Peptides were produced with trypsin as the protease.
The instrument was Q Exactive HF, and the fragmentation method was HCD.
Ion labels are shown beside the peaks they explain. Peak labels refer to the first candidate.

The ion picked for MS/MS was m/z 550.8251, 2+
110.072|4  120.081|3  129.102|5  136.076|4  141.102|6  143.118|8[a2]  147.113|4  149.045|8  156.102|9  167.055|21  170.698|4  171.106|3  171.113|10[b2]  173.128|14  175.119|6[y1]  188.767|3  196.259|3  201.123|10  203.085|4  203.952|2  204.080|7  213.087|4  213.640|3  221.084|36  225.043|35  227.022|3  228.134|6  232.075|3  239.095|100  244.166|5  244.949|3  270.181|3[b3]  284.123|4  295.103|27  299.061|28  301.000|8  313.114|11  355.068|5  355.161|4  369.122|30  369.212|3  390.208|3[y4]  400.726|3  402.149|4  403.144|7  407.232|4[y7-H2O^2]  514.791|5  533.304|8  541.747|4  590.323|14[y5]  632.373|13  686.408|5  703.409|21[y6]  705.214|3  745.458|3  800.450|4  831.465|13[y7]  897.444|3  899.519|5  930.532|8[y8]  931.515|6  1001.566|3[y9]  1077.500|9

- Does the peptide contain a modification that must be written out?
  Yes, it has lactylation on K6.

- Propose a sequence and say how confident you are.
  VAVQIK[+72.0211]AGSR (fairly confident, 90%)

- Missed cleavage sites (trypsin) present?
  The peptide contains none.

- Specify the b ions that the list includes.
  b2 and b3.